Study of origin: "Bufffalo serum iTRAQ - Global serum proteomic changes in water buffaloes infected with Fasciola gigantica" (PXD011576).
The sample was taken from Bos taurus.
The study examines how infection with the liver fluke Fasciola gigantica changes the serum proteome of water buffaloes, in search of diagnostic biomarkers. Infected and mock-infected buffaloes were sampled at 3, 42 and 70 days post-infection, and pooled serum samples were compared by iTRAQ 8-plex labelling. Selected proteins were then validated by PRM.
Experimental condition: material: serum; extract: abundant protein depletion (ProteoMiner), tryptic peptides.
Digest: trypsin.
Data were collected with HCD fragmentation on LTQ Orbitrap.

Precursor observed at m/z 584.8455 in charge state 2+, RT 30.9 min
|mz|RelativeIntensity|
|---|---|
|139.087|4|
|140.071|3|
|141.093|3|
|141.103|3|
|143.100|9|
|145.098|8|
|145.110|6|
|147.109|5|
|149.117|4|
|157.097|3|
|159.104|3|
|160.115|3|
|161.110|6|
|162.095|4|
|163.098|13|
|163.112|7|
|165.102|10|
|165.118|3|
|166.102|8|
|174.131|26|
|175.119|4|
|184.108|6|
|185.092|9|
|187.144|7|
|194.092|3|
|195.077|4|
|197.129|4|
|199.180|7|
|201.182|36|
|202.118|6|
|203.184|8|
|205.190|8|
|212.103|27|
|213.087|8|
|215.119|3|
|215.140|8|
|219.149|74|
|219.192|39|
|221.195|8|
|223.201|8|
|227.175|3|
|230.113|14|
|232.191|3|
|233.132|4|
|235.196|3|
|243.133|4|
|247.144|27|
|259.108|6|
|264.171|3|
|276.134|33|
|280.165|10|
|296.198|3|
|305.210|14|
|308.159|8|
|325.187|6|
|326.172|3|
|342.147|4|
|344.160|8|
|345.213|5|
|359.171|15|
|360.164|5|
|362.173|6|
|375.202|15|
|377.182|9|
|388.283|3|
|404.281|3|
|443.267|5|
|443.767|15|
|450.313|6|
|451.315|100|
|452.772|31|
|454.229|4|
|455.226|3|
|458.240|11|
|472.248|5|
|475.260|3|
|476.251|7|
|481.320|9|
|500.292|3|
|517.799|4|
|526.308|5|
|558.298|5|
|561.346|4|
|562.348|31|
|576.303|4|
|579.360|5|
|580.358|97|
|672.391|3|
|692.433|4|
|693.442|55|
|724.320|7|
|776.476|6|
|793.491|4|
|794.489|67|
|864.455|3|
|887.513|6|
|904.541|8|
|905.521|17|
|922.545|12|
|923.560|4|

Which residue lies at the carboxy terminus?
The residue is lysine (K).

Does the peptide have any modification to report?
Yes, the following: an iTRAQ 8-plex tag on K7.

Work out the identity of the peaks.
451.315: y1 +K[iTRAQ8plex], 580.358: y2 +E, 693.442: y3 +L, 794.489: y4 +T, 922.545: y5 +Q, 247.144: b2 +VF, 375.202: b3 +Q, 476.251: b4 +T, 562.348: y2-H2O, 776.476: y4-H2O, 904.541: y5-H2O, 905.521: y5-NH3, 452.772: y5-H2O++, 526.308: y6-H2O++, 458.240: b4-H2O, 219.149: a2, 187.144: TL-CO internal, 197.129: TL-H2O internal, 202.118: QT-CO internal, 212.103: QT-H2O internal, 215.140: TL internal, 230.113: QT internal, 243.133: LE internal, 276.134: FQ internal, 359.171: FQT-H2O internal, 377.182: FQT internal, 305.210: tag ion

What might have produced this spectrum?
VFQTLEK[iTRAQ8plex] - fairly confident

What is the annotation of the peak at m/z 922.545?
Peak at m/z 922.545, assigned y5: the last 5 residues (QTLEK), charge 1+.